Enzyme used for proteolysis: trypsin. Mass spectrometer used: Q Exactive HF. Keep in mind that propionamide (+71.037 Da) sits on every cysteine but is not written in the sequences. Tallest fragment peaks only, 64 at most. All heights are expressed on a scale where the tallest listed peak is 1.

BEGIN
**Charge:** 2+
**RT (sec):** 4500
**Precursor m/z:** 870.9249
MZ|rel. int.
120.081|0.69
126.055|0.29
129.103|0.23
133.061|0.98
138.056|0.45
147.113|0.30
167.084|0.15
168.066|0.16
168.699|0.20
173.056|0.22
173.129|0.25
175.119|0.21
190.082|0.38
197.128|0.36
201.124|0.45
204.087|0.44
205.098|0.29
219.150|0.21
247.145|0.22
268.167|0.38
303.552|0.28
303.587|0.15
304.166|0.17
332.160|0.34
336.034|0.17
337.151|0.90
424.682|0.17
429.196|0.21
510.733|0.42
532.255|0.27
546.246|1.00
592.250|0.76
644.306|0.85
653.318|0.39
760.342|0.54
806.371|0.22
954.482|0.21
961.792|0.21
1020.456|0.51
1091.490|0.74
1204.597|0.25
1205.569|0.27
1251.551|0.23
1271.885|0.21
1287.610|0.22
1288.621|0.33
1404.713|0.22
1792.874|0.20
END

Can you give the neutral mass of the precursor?
Neutral mass = 2 × (m/z − 1.00728) = 1739.835 Da.

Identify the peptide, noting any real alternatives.
FGSHYPAPYAITVFGN
Assignment confidence: 99%

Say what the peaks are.
120.08 [Imm-F]; 133.06 [y1+]; 173.06 [y2-NH3+]; 173.13 [internal TV-CO]; 190.08 [y2+]; 201.12 [internal TV]; 205.10 [b2+]; 219.15 [internal VF-CO]; 247.15 [internal VF]; 304.17 [internal VFG]; 332.16 [internal YPA]; 337.15 [y3+]; 429.20 [b4+]; 510.73 [b9++]; 546.25 [b10++]; 592.25 [b5+]; 644.31 [b12-H2O++]; 653.32 [b12++]; 760.34 [b7+]; 1020.46 [b9+]; 1091.49 [b10+]; 1204.60 [b11+]; 1287.61 [b12-H2O+]; 1288.62 [b12-H2O+ iso1]; 1404.71 [b13+]

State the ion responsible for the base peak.
The peak at m/z 546.246 comes from b10++, that is, the first 10 residues (FGSHYPAPYA), charge 2+.

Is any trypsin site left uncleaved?
No, none.

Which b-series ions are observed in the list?
b2, b4, b5, b7, b9, b10, b11, b12 and b13.

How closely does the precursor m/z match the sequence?
Error +2.6 ppm vs. calculated m/z 870.9227.